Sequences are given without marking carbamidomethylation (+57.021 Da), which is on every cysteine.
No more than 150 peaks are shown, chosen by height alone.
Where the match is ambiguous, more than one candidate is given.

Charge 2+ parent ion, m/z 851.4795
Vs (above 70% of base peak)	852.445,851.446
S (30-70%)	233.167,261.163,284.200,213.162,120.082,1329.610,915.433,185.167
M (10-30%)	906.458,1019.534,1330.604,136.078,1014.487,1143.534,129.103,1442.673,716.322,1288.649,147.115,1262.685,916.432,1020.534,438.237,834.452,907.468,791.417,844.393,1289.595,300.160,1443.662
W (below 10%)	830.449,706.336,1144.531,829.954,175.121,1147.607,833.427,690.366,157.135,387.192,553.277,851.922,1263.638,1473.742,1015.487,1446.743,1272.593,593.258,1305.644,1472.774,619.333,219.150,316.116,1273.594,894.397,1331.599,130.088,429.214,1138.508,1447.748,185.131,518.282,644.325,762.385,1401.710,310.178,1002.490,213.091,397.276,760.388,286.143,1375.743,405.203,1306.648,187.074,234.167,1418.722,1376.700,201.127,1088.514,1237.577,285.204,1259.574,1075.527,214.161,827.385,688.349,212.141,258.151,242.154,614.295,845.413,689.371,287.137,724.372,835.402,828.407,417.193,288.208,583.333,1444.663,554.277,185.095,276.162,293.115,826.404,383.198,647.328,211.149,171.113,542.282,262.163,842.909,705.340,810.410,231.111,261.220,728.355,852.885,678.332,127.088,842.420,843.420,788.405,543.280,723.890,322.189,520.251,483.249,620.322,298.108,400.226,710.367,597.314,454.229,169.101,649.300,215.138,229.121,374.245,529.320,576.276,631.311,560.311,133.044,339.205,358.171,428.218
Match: VLALASGSSIHLYNTR
How sure: doubtful
Measured neutral mass: 1700.944 Da
Marked peaks: 284.200 b3, 213.162 b2, 185.167 a2, 136.078 Y immonium, 1288.649 y12-NH3, 175.121 y1, 1147.607 y10, 553.277 y4, 1305.644 y12, 1472.774 y14-NH3, 644.325 y12-H2O++, 1401.710 y13-NH3, 397.276 b4, 1306.648 y12 13C, 1418.722 y13, 285.204 b3 13C, 258.151 y2-H2O, 554.277 y4 13C, 276.162 y2

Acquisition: The origin of the sample is Homo sapiens. Conditions of this sample: strain: HK-2; material: cells. Protein digestion was performed with trypsin. The measurements used Q Exactive as the mass spectrometer and HCD for fragmentation.